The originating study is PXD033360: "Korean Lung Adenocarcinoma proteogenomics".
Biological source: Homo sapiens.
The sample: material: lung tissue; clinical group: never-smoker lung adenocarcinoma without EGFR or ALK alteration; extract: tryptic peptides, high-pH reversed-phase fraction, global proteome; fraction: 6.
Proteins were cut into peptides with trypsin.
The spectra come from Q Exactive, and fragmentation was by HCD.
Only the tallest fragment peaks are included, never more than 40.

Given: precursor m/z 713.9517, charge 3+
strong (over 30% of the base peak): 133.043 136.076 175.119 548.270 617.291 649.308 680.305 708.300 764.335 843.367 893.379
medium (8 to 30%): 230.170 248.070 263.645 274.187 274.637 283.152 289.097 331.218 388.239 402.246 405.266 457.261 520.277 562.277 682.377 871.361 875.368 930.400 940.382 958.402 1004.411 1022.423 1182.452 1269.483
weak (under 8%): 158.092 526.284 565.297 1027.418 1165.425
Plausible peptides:
#1 [TMT6plex]-TGC[Carbamidomethyl]C[Carbamidomethyl]YSC[Carbamidomethyl]EEDSC[Carbamidomethyl]QVR 99%
Molecular formula: C79[13C]4H131N24[15N]O33S4 | Theoretical neutral mass: 2138.8329 Da | Mass error: +0.2 ppm | Cleavages seen: 14 of 14 | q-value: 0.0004 | Protein: Mucin-5B (MUC5B, Q9HC84) | Protein's organism: Homo sapiens | Residues the ladder does not order: none
Explained peaks: b4 708.300, immonium Y 136.076, y5 649.308, y6 764.335, b3 548.270, a4 680.305, y7 893.379, y1 175.119, immonium C(cam) 133.043, a5 843.367, b5 871.361, whole tag 230.170, y8 1022.423, a3 520.277, b6 958.402, b2 388.239, y4 562.277, y9 1182.452, b6-18 940.382, y10 1269.483, y8-18 1004.411, y3 402.246, y2 274.187, y7-18 875.368, int(SC[Carbamidomethyl]) 248.070, int(C[Carbamidomethyl]Q) 289.097, b1 331.218, a6 930.400, y1-17 158.092, y9-17 1165.425